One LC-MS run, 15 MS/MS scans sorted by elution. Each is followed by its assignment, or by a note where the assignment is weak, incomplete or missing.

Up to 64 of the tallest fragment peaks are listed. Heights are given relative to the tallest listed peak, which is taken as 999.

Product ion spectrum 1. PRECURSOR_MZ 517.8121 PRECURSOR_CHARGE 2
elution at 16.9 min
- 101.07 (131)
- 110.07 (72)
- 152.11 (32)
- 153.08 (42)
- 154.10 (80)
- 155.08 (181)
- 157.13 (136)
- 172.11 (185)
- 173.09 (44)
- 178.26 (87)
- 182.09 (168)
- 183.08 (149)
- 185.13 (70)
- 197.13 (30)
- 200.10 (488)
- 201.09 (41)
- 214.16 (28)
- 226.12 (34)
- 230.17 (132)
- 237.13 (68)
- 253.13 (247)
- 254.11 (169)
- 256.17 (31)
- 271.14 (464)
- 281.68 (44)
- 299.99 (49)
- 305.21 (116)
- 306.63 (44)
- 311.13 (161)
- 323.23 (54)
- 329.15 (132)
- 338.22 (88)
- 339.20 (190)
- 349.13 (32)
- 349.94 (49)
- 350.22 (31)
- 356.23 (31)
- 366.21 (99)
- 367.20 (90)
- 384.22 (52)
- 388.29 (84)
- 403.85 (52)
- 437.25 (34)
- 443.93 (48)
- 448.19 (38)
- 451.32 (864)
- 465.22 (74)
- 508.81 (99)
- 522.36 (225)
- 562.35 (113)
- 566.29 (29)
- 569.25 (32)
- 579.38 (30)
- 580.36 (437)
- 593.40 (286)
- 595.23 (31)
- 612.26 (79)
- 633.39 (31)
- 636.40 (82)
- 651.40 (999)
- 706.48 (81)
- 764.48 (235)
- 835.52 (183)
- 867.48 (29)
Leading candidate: QAAIAEK[+304.2071] [near certain, 99%]
Annotated peaks: 101.07 a_1 | 157.13 internal-AI-28 | 172.11 a_2 | 173.09 internal-AE-28 | 182.09 b_2-18 | 183.08 b_2-17 | 185.13 internal-AI | 200.10 b_2 | 201.09 internal-AE | 253.13 b_3-18 | 254.11 b_3-17 | 256.17 internal-AAI | 271.14 b_3 | 305.21 intact tag | 356.23 a_4 | 366.21 b_4-18 | 367.20 b_4-17 | 384.22 b_4 | 437.25 b_5-18 | 451.32 y_1 | 508.81 parent-18(2+) | 562.35 y_2-18 | 566.29 b_6-18 | 580.36 y_2 | 633.39 y_3-18 | 651.40 y_3 | 764.48 y_4 | 835.52 y_5

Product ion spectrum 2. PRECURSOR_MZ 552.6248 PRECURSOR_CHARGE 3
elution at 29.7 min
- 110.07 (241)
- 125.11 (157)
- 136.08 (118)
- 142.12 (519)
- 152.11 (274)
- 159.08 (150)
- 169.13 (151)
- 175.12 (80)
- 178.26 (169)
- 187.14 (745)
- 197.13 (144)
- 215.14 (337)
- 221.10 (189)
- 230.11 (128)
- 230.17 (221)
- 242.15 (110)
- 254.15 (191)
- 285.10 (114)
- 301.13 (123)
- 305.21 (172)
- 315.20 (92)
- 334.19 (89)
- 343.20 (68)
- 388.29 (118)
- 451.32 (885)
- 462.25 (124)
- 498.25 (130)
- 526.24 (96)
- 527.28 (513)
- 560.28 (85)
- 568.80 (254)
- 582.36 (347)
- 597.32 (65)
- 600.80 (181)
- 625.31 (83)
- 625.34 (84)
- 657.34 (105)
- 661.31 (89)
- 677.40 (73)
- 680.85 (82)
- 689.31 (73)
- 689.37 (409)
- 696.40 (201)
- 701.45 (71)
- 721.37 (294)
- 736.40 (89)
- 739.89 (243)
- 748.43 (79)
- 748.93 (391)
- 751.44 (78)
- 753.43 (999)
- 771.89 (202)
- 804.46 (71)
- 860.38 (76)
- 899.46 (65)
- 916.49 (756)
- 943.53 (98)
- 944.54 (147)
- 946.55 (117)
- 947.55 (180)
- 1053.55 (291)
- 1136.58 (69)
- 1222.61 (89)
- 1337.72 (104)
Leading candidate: LTGAIM[+15.9949]HYGNMK[+304.2071] [near certain, 99%]
Annotated peaks: 110.07 imm H | 136.08 imm Y | 159.08 internal-TG | 187.14 a_2 | 197.13 b_2-18 | 215.14 b_2 | 230.11 internal-TGA | 242.15 internal-GAI | 254.15 b_3-18 | 285.10 internal-M[+15.9949]H | 301.13 internal-HY | 305.21 intact tag | 315.20 a_4 | 343.20 b_4 | 451.32 y_1 | 527.28 y_6(2+) | 568.80 y_7-64(2+) | 582.36 y_2 | 600.80 y_7(2+) | 625.34 y_8-64(2+) | 657.34 y_8(2+) | 689.37 y_10-64(2+) | 696.40 y_3 | 721.37 y_10(2+) | 736.40 y_4-17 | 739.89 y_11-64(2+) | 753.43 y_4 | 771.89 y_11(2+) | 899.46 y_5-17 | 916.49 y_5 | 1053.55 y_6 | 1136.58 y_7-64

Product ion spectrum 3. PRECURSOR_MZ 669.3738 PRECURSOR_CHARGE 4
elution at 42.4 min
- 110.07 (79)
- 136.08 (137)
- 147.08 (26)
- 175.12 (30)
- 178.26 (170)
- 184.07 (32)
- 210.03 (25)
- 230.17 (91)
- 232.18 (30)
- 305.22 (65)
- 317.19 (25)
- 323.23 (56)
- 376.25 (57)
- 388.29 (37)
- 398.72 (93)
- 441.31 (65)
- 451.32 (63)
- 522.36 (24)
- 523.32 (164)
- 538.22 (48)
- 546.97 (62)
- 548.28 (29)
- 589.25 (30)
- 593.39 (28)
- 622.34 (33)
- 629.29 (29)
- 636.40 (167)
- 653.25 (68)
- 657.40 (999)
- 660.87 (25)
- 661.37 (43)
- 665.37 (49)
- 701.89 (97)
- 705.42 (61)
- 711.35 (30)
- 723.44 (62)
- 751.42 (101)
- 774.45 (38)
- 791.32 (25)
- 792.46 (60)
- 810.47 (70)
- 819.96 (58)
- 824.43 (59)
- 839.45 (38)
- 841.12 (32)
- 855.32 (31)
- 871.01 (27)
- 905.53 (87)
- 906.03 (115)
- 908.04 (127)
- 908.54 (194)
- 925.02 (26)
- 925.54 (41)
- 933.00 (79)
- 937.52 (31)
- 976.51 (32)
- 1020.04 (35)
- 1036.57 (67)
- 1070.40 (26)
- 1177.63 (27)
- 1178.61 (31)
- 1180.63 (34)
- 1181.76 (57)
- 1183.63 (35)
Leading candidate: [+304.2071]-AFLSSPEHVNRPINGN[+0.9840]GK[+304.2071]Q [toss-up, 50%]; alternatively [+304.2071]-AFLSSPEHVNRPIN[+0.9840]GNGK[+304.2071]Q [long shot, 35%]; alternatively [+304.2071]-AFLSSPEHVN[+0.9840]RPINGNGK[+304.2071]Q [long shot, 5%]
Annotated peaks (first sequence): 110.07 imm H | 147.08 y_1 | 305.22 intact tag | 376.25 b_1 | 523.32 b_2 | 546.97 y_12(3+) | 622.34 y_14(3+) | 636.40 b_3 | 701.89 y_10(2+) | 705.42 b_4-18 | 723.44 b_4 | 751.42 y_4 | 792.46 b_5-18 | 810.47 b_5 | 819.96 y_12(2+) | 925.02 b_14-18(2+) | 933.00 y_14(2+) | 976.51 y_15(2+) | 1020.04 b_16(2+) | 1036.57 b_7

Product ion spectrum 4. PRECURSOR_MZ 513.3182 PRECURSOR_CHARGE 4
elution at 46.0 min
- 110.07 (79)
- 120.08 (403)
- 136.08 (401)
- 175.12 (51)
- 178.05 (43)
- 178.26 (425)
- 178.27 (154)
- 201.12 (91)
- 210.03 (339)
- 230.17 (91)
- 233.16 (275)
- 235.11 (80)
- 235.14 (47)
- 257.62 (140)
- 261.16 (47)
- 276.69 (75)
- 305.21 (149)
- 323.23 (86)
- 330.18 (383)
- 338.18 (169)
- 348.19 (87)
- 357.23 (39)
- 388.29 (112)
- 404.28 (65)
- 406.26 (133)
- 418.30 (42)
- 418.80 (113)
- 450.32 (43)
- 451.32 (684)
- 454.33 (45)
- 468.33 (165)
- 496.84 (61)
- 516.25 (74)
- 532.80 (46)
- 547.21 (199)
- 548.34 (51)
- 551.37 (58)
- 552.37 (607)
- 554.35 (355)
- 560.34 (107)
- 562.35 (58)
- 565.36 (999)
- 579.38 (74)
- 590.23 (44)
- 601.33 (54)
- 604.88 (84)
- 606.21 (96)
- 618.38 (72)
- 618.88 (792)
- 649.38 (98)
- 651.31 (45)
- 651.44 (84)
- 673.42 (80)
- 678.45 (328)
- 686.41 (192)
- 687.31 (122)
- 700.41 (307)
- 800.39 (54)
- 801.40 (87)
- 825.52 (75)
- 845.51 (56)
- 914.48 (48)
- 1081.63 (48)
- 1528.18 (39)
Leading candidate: [+304.2071]-VK[+304.2071]VGN[+0.9840]EYVTK[+304.2071] [near certain, 98%]
Annotated peaks: 136.08 imm Y | 276.69 y_2(2+) | 305.21 intact tag | 404.28 b_1 | 418.80 b_2(2+) | 451.32 y_1 | 468.33 b_3(2+) | 496.84 b_4(2+) | 552.37 y_2 | 554.35 b_5(2+) | 618.88 b_6(2+) | 651.44 y_3 | 700.41 b_7(2+)

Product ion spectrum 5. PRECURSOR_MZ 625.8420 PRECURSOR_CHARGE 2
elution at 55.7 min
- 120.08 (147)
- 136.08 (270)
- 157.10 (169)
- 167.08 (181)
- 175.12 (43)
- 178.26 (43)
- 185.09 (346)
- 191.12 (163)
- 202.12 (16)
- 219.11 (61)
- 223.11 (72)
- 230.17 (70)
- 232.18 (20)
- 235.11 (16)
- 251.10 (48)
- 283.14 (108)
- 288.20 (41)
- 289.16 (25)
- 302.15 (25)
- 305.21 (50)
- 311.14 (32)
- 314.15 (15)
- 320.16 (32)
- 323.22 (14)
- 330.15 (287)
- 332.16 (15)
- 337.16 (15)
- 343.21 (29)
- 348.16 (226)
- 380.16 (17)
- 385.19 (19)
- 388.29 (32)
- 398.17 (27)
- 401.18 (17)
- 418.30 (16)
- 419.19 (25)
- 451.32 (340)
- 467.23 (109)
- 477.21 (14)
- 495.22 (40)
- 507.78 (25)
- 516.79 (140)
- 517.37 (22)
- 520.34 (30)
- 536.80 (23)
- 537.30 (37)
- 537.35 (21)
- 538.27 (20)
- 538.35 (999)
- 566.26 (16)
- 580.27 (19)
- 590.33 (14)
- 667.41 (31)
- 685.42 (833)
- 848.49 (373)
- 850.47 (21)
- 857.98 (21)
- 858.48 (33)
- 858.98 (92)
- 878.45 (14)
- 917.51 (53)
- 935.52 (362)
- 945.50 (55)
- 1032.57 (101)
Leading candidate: AFPSYFSK[+304.2071] [near certain, 99%]
Annotated peaks: 120.08 imm F | 136.08 imm Y | 157.10 internal-PS-28 | 167.08 internal-PS-18 | 185.09 internal-PS | 191.12 a_2 | 219.11 b_2 | 223.11 internal-SY-28 | 235.11 internal-FS | 251.10 internal-SY | 283.14 internal-YF-28 | 305.21 intact tag | 311.14 internal-YF | 314.15 internal-FPS-18 | 330.15 internal-PSY-18 | 332.16 internal-FPS | 348.16 internal-PSY | 380.16 internal-SYF-18 | 385.19 b_4-18 | 398.17 internal-SYF | 451.32 y_1 | 495.22 internal-FPSY | 507.78 y_6-18(2+) | 516.79 y_6(2+) | 520.34 y_2-18 | 538.35 y_2 | 566.26 b_5 | 590.33 y_7(2+) | 667.41 y_3-18 | 685.42 y_3 | 848.49 y_4 | 917.51 y_5-18 | 935.52 y_5 | 1032.57 y_6

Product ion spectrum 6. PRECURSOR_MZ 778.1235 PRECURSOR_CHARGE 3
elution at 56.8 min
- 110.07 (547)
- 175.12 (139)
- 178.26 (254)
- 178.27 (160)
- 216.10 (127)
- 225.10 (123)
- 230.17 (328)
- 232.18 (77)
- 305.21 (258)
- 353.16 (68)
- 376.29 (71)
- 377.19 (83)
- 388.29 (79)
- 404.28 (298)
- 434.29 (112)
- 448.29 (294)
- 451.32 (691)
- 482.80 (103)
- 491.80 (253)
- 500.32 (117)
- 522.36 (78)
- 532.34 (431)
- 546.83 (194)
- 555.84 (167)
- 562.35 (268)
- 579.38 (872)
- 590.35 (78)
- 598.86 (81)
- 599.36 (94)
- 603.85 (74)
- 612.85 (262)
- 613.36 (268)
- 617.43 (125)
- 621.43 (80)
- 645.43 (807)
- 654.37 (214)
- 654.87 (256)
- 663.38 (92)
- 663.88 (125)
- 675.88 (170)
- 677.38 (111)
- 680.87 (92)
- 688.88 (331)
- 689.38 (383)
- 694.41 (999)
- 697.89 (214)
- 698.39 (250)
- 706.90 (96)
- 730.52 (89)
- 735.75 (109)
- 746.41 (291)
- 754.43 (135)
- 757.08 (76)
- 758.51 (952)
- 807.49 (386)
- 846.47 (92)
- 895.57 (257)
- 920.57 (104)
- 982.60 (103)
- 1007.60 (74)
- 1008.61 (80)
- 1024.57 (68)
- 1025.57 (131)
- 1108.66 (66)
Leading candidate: [+304.2071]-VQLLHSQNTSLIN[+0.9840]QK[+304.2071] [near certain, 99%]
Annotated peaks: 110.07 imm H | 216.10 internal-SQ | 225.10 internal-HS | 305.21 intact tag | 353.16 internal-HSQ | 376.29 a_1 | 404.28 b_1 | 434.29 y_1-17 | 448.29 b_5(2+) | 451.32 y_1 | 482.80 b_6-18(2+) | 491.80 b_6(2+) | 532.34 b_2 | 546.83 b_7-18(2+) | 555.84 b_7(2+) | 562.35 y_2-17 | 579.38 y_2 | 603.85 b_8-18(2+) | 612.85 b_8(2+) | 613.36 b_8(2+)+i | 617.43 a_3 | 645.43 b_3 | 654.37 b_9-18(2+) | 654.87 b_9-18(2+)+i | 663.38 b_9(2+) | 663.88 b_9(2+)+i | 675.88 y_9(2+) | 677.38 y_3-17 | 694.41 y_3 | 697.89 b_10-18(2+) | 698.39 b_10-18(2+)+i | 706.90 b_10(2+) | 730.52 a_4 | 754.43 b_11-18(2+) | 758.51 b_4 | 807.49 y_4 | 895.57 b_5 | 920.57 y_5 | 982.60 b_6 | 1007.60 y_6 | 1008.61 y_6+i | 1108.66 y_7

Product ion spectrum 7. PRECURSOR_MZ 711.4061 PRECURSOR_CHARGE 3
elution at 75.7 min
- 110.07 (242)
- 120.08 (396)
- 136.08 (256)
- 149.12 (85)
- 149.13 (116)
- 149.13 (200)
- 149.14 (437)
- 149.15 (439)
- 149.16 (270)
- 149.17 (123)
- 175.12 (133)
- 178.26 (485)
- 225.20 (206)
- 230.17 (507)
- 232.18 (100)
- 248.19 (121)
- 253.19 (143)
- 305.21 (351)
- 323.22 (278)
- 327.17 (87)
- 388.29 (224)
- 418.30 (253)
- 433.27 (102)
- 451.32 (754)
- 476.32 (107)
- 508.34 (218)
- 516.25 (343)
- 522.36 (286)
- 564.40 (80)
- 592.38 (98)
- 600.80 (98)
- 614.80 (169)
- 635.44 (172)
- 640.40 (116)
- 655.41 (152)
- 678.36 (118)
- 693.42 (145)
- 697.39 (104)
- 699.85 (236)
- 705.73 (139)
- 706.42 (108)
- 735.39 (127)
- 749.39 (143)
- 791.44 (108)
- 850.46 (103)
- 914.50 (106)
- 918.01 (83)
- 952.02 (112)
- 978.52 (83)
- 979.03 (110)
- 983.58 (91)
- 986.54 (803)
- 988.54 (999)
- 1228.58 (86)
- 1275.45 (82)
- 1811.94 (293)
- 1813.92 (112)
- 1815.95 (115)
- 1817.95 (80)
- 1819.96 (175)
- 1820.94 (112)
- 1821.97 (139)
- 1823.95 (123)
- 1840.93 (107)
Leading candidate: [+304.2071]-QNMLQGTEIGVLAK[+304.2071], carrying a sodium ion in place of a proton (+21.982 Da) at an undetermined site [toss-up, 40%]
Annotated peaks: 305.21 intact tag | 433.27 b_1 | 451.32 y_1 | 522.36 y_2 | 635.44 y_3 | 678.36 b_3 | 705.73 parent-17(3+) | 791.44 b_4 | 1228.58 b_8

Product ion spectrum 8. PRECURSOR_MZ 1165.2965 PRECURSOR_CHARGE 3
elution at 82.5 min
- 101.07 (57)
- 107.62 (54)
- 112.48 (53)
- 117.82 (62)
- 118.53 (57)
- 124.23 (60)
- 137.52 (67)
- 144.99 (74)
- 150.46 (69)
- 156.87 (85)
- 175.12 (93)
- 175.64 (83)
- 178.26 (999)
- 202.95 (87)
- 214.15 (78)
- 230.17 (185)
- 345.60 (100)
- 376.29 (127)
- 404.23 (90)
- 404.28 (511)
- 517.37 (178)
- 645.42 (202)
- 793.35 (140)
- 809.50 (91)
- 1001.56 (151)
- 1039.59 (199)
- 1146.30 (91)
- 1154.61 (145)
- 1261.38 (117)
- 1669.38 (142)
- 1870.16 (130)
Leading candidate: [+304.2071]-VLQLTSWDEDAWASK[+304.2071]DTEAMK[+304.2071]R via the M+1 peak [very likely, 90%]
Annotated peaks: 101.07 imm Q | 175.12 y_1 | 376.29 a_1 | 404.28 b_1 | 517.37 b_2 | 645.42 b_3 | 809.50 y_4 | 1001.56 y_12(2+) | 1039.59 y_6 | 1154.61 y_7

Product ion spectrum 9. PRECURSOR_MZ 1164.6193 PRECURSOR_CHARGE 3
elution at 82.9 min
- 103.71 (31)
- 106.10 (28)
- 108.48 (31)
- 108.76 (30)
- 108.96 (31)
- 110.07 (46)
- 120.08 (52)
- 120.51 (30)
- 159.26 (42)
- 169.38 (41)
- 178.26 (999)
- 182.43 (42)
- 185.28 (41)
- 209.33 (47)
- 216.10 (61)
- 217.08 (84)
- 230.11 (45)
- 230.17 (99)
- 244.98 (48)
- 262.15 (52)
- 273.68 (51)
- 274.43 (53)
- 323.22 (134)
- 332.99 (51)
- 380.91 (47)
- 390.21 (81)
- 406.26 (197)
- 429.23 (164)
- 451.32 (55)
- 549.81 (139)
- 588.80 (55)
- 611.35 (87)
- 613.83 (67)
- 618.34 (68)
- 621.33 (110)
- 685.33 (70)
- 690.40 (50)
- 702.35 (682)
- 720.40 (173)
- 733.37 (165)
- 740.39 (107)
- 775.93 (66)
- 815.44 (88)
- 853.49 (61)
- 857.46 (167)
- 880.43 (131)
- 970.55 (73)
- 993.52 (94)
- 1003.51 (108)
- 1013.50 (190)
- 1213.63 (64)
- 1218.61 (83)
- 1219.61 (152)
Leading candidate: [+304.2071]-GMQVHIQQIGPGMVQQIQTVC[+57.0215]IEC[+57.0215]K[+304.2071] via the M+1 peak [near certain, 98%]
Annotated peaks: 110.07 imm H | 429.23 b_5(2+) | 451.32 y_1 | 549.81 b_7(2+) | 611.35 y_2 | 613.83 b_8(2+) | 621.33 b_3 | 720.40 b_4 | 740.39 y_3 | 775.93 b_12(2+) | 857.46 b_5 | 970.55 b_6 | 1013.50 y_5 | 1213.63 y_7

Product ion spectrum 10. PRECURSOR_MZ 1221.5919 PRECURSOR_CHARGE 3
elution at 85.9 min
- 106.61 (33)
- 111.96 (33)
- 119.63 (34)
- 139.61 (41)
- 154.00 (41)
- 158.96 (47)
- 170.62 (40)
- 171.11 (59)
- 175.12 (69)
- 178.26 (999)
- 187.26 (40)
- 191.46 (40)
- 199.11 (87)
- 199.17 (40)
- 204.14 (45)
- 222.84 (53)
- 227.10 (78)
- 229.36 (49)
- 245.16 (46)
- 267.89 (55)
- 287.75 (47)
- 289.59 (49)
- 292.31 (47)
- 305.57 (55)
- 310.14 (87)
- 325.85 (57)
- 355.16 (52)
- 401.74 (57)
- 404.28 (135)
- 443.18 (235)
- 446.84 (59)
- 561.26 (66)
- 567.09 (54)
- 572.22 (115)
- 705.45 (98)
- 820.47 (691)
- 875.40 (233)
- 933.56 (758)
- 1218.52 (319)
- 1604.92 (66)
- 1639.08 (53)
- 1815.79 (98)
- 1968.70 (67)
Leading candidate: [+304.2071]-VSLTDIPTEDEALGTPEAGAATPMDWQEQER via the M+1 peak [very likely, 90%]
Annotated peaks: 171.11 internal-LG | 175.12 y_1 | 199.11 internal-PT | 227.10 internal-PE | 355.16 internal-PEAG | 404.28 b_1 | 443.18 internal-PTED | 561.26 y_4 | 572.22 internal-PTEDE | 705.45 b_4 | 820.47 b_5 | 875.40 y_6 | 933.56 b_6 | 1218.52 y_9 | 1815.79 y_16

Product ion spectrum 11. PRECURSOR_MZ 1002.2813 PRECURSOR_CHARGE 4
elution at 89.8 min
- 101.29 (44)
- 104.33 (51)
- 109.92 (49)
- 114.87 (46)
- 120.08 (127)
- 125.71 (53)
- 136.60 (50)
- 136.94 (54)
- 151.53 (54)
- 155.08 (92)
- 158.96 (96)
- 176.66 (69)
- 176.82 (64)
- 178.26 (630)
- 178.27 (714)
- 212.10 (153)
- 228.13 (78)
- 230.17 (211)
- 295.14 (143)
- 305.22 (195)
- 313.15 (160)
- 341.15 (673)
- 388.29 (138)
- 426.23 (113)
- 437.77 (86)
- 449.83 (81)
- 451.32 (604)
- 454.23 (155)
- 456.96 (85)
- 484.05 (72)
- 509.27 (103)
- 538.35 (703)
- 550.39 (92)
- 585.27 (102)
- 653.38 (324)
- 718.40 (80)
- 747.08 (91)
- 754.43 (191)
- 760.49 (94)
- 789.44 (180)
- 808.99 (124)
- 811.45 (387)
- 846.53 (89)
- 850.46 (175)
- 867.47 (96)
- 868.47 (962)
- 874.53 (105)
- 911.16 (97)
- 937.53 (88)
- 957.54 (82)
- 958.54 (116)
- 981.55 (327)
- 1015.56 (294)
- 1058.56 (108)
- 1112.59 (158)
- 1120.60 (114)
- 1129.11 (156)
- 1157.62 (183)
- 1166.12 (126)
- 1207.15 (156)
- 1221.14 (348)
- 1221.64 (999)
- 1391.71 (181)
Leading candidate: LVDK[+304.2071]NIFSFYLNRDPEGQPGGELMLGGTDSK[+304.2071] [very likely, 90%]
Annotated peaks: 120.08 imm F | 212.10 internal-PGG | 228.13 internal-LGG | 305.22 intact tag | 341.15 internal-PGGE | 437.77 b_5(2+) | 451.32 y_1 | 454.23 internal-PGGEL | 538.35 y_2 | 585.27 internal-PGGELM | 653.38 y_3 | 754.43 y_4 | 760.49 b_4 | 811.45 y_5 | 850.46 y_6-18 | 868.47 y_6 | 874.53 b_5 | 981.55 y_7 | 1015.56 b_14(2+) | 1112.59 y_8 | 1221.14 b_18(2+)

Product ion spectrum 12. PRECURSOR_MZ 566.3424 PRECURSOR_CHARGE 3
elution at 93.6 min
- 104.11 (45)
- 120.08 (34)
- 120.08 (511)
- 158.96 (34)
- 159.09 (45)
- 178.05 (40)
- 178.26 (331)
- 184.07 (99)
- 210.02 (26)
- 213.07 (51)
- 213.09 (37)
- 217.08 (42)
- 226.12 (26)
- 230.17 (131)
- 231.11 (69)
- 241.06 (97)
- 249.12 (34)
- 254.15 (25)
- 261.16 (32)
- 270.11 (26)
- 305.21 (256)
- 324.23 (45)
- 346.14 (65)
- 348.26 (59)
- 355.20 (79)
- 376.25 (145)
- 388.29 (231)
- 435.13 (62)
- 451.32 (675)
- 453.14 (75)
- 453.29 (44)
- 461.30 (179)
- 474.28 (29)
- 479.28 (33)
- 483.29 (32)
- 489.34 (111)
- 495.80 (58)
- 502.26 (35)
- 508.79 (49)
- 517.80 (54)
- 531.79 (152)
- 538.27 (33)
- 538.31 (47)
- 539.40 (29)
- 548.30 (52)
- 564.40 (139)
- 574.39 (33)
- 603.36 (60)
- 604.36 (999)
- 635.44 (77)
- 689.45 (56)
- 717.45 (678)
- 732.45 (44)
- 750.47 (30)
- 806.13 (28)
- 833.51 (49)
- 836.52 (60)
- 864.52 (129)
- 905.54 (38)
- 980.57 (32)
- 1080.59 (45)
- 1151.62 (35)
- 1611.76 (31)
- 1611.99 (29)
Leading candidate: [+304.2071]-AIDLFT[-18.0106]DAIK[+304.2071] [toss-up, 55%]; alternatively [+304.2071]-AIDLFTD[-18.0106]AIK[+304.2071] [long shot, 35%]
Annotated peaks (first sequence): 120.08 imm F | 231.11 internal-FT[-18.0106] | 261.16 internal-LF | 270.11 internal-T[-18.0106]DA | 305.21 intact tag | 346.14 internal-FT[-18.0106]D | 348.26 a_1 | 376.25 b_1 | 451.32 y_1 | 489.34 b_2 | 564.40 y_2 | 604.36 b_3 | 635.44 y_3 | 689.45 a_4 | 717.45 b_4 | 732.45 y_4-18 | 750.47 y_4 | 833.51 y_5 | 836.52 a_5 | 864.52 b_5 | 980.57 y_6

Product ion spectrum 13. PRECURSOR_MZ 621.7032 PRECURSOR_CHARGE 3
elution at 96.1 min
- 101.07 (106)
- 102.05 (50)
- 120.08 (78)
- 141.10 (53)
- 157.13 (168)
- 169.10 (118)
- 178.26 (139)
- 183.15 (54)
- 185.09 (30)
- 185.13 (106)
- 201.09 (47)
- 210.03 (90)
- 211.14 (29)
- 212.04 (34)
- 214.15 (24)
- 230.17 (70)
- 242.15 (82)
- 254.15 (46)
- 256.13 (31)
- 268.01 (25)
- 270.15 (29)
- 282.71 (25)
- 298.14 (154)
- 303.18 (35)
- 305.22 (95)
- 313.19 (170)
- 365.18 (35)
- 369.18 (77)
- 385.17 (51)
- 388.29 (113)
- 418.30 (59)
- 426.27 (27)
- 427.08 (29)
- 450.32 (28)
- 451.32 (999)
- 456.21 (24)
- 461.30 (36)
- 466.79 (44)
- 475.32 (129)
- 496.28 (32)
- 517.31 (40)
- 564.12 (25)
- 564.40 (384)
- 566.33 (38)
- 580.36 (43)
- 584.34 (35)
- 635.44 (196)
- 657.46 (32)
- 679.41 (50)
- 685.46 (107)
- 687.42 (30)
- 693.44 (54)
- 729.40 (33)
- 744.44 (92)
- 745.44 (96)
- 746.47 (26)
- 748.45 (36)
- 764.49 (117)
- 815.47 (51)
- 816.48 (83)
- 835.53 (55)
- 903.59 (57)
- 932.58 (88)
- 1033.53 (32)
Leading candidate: ALQLGTLFSPAEALK[+304.2071] [near certain, 99%]
Annotated peaks: 101.07 imm Q | 102.05 imm E | 120.08 imm F | 141.10 internal-PA-28 | 157.13 a_2 | 169.10 internal-PA | 185.09 internal-SP | 185.13 b_2 | 201.09 internal-AE | 214.15 internal-LQ-28 | 242.15 internal-LQ | 256.13 internal-SPA | 282.71 y_2(2+) | 298.14 internal-PAE | 305.22 intact tag | 313.19 b_3 | 369.18 internal-PAEA | 385.17 internal-SPAE | 426.27 b_4 | 451.32 y_1 | 466.79 y_6(2+) | 564.40 y_2 | 566.33 b_6-18 | 584.34 b_6 | 635.44 y_3 | 679.41 b_7-18 | 764.49 y_4 | 835.53 y_5 | 932.58 y_6

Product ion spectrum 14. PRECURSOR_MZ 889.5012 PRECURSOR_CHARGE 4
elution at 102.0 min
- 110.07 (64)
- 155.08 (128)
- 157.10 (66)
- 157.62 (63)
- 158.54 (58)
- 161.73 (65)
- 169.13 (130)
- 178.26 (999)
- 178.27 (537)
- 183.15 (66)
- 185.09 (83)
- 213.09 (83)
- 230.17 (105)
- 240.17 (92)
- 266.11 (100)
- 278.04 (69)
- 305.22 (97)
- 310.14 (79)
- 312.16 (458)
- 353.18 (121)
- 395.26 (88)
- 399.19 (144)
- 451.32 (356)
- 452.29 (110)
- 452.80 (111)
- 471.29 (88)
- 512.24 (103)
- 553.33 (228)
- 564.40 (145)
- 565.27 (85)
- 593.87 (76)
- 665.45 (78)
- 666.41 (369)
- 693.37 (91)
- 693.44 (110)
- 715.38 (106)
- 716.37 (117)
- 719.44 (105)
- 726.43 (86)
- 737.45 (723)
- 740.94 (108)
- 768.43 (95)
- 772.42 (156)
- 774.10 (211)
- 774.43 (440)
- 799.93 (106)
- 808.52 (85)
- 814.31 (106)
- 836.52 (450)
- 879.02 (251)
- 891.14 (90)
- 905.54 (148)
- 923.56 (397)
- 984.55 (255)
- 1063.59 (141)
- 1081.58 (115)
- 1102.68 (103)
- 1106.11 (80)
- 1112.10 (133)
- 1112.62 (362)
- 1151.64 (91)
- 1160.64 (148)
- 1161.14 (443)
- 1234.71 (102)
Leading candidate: [+304.2071]-FTLAVSPVDPPGTPDYIDVTRETITLK[+304.2071] via the M+1 peak [near certain, 99%]
Annotated peaks: 305.22 intact tag | 310.14 internal-DPP | 312.16 internal-PVD | 353.18 internal-PPGT | 399.19 internal-SPVD | 451.32 y_1 | 452.29 b_1 | 553.33 b_2 | 564.40 y_2 | 665.45 y_3 | 666.41 b_3 | 719.44 b_4-18 | 737.45 b_4 | 774.10 y_18(3+) | 774.43 y_18(3+)+i | 836.52 b_5 | 905.54 b_6-18 | 923.56 b_6 | 984.55 y_14(2+) | 1063.59 y_16(2+) | 1112.10 y_17(2+) | 1151.64 y_18-18(2+) | 1160.64 y_18(2+) | 1161.14 y_18(2+)+i | 1234.71 b_9

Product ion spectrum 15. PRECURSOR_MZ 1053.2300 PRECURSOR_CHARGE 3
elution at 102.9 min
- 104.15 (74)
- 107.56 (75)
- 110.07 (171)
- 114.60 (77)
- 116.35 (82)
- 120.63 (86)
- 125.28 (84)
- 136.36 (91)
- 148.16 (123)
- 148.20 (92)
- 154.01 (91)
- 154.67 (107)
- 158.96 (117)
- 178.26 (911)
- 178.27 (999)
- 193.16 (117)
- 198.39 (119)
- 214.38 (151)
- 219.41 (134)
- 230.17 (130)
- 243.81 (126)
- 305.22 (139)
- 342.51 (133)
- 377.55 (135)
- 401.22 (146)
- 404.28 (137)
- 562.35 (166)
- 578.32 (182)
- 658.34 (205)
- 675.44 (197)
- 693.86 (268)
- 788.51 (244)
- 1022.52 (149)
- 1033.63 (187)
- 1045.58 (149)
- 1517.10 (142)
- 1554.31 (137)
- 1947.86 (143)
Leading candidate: [+304.2071]-VASILHDDC[+57.0215]AFLSAFGDLSK[+304.2071]PER via the M+1 peak [very likely, 90%]
Annotated peaks: 110.07 imm H | 305.22 intact tag | 401.22 y_3 | 404.28 b_1 | 562.35 b_3 | 578.32 b_8(2+) | 658.34 b_9(2+) | 675.44 b_4 | 693.86 b_10(2+) | 788.51 b_5 | 1033.63 y_6

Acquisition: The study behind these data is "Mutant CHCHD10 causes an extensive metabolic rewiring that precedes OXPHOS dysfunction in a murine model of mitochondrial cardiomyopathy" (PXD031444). The sample was prepared from Mus musculus. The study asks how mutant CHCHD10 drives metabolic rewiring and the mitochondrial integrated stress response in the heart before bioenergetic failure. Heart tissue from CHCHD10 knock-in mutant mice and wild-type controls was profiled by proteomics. Proteins were cut into peptides with trypsin. Spectra were recorded on Orbitrap Fusion Lumos using HCD fragmentation.